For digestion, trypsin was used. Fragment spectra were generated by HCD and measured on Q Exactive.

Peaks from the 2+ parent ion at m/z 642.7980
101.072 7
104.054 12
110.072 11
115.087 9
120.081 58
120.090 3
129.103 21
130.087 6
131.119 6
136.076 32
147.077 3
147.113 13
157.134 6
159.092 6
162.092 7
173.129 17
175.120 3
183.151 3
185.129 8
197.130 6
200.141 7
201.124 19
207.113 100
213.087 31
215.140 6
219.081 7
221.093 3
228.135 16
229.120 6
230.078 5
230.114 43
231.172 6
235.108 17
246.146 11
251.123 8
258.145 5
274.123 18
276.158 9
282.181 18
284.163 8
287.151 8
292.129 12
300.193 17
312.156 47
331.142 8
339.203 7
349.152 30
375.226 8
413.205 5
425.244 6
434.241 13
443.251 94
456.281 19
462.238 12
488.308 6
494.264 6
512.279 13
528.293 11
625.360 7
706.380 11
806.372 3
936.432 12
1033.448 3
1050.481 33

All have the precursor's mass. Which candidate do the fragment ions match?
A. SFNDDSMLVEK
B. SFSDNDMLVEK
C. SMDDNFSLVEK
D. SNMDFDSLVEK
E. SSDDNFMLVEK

Choice A, SFNDDSMLVEK. Count the b and y ions that match: 9 for A, 6 for B, 5 for C, 4 for D and 4 for E.

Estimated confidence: 99%
Fragment ions: 104.054 -> M immonium, 120.081 -> F immonium, 129.103 -> y1-H2O, 130.087 -> y1-NH3, 147.113 -> y1, 207.113 -> a2, 235.108 -> b2, 258.145 -> y2-H2O, 276.158 -> y2, 331.142 -> b3-H2O, 349.152 -> b3, 375.226 -> y3, 488.308 -> y4, 706.380 -> y6, 936.432 -> y8, 1033.448 -> y9-NH3, 1050.481 -> y9